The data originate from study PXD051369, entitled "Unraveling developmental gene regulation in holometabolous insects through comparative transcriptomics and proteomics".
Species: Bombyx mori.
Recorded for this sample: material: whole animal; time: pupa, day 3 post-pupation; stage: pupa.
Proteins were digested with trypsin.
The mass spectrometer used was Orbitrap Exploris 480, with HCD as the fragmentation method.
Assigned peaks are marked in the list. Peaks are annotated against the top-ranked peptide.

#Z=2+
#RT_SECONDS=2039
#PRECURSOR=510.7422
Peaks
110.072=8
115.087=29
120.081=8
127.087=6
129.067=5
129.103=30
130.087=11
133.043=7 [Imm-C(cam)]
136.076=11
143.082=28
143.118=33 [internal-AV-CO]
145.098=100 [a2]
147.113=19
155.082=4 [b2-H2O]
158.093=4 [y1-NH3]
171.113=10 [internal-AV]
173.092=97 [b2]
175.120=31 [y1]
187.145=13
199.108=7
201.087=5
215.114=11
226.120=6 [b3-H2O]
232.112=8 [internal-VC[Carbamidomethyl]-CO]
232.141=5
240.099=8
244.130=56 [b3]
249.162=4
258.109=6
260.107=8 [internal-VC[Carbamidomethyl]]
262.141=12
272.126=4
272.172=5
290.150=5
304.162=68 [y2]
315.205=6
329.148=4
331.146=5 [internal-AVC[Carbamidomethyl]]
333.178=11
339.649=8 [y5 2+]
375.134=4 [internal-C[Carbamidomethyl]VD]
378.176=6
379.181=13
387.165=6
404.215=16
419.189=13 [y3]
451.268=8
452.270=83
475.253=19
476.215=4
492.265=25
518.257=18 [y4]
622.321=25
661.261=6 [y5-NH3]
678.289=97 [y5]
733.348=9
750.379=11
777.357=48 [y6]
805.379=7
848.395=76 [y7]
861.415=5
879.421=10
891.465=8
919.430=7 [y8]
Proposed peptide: TAAVC[Carbamidomethyl]VDER - 99%
Modified residues: carbamidomethylation on C5 | Molecular formula: C40H69N13O16S | Theoretical neutral mass: 1019.4706 Da | Precursor error: -0.7 ppm | Matched intensity: 58% | Cleavages seen: 8 of 8 | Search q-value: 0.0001 | Observed mass: 1019.470 Da | Order taken from the database: none
Another precursor seems to contribute: AAEQFAAADK, 2+, precursor 511.25. Ions: 143.08 -> b2, 147.11 -> y1, 262.14 -> y2, 272.13 -> b3, 333.18 -> y3, 404.22 -> y4, 475.25 -> y5, 622.32 -> y6, 750.38 -> y7, 879.42 -> y8